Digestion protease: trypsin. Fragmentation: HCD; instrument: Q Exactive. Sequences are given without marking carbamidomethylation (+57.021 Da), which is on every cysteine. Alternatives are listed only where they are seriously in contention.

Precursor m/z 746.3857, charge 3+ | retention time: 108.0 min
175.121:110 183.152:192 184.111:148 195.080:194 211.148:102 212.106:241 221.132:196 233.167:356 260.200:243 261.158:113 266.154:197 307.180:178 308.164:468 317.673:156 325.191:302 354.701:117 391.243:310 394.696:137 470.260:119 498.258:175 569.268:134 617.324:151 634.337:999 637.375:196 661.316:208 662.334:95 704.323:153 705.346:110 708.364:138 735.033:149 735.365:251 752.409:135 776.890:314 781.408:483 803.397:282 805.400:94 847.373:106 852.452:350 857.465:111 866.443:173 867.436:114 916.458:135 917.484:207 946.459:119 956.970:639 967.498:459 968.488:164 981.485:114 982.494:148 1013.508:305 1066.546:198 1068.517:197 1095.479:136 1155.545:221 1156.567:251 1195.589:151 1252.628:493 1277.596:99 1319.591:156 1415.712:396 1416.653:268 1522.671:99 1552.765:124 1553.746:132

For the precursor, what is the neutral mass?
A neutral mass of 2236.135 Da follows from (m/z − 1.00728) × 3.

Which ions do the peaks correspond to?
y2 +LK 260.200, y3 +M 391.243, y5 +FV 637.375, y6 +D 752.409, y7 +N 866.443, y8 +T 967.498, y9 +V 1066.546, y10 +E 1195.589, y11 +G 1252.628, y12 +Y 1415.712, y12++ 708.364, y13 +H 1552.765, y13++ 776.890, y17++ 956.970, y18++ +L 1013.508, b2 +NP 212.106, b3 +L 325.191, y6-NH3 735.365, b2-NH3 195.080, b3-H2O 307.180, b3-NH3 308.164, b6-NH3 569.268, b8-NH3 805.400, b9-NH3 968.488, a2 184.111, internal PL-CO 183.152, internal PL 211.148

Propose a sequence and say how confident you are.
- NPLGGFVHYGEVTNDFVMLK (very strong, 99%)

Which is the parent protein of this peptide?
Large ribosomal subunit protein uL3 (RPL3, P39023), residues 315 to 334.

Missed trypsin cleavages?
No missed cleavages.

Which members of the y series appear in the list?
y2, y3, y5, y6, y7, y8, y9, y10, y11, y12, y13, y17 and y18.